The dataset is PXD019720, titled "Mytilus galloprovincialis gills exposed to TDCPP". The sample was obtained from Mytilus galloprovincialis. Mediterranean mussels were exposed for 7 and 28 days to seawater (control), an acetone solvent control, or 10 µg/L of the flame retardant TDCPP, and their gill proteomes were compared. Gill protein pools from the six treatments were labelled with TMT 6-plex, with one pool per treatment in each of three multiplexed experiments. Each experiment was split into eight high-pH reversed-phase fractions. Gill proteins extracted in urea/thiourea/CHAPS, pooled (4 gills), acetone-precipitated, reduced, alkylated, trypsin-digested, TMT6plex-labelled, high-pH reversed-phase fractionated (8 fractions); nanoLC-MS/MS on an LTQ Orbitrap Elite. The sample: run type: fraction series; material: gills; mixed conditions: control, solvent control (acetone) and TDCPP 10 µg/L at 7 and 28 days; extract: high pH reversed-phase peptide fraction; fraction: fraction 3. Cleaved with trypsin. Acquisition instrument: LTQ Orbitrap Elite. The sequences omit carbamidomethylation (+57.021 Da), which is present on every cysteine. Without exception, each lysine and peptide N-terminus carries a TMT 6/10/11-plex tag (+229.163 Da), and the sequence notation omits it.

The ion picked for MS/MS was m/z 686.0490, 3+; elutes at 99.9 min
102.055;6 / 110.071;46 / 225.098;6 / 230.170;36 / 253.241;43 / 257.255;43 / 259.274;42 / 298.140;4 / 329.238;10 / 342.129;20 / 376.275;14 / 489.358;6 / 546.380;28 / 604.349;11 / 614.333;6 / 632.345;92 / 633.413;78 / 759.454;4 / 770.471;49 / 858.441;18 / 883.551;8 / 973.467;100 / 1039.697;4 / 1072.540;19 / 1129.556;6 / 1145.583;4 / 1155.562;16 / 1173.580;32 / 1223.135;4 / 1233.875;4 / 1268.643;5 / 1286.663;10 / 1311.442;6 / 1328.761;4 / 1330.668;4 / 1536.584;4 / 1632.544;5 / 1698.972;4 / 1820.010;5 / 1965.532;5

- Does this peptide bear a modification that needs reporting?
  None to report.

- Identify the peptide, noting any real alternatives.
  1. VSSEPEDVTIHSGLK [confident, 99%]

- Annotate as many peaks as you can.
  - imm(E), 102.06
- imm(H), 110.07
- int. HS, 225.10
- tag ion, 230.17
- b1+, 329.24
- int. PED, 342.13
- y1+, 376.28
- y2+, 489.36
- y3+, 546.38
- a4+, 604.35
- b4-H2O+, 614.33
- b4+, 632.35
- y4+, 633.41
- y5+, 770.47
- b6+, 858.44
- y6+, 883.55
- b7+, 973.47
- b8+, 1072.54
- a9+, 1145.58
- b9-H2O+, 1155.56
- b9+, 1173.58
- b10+, 1286.66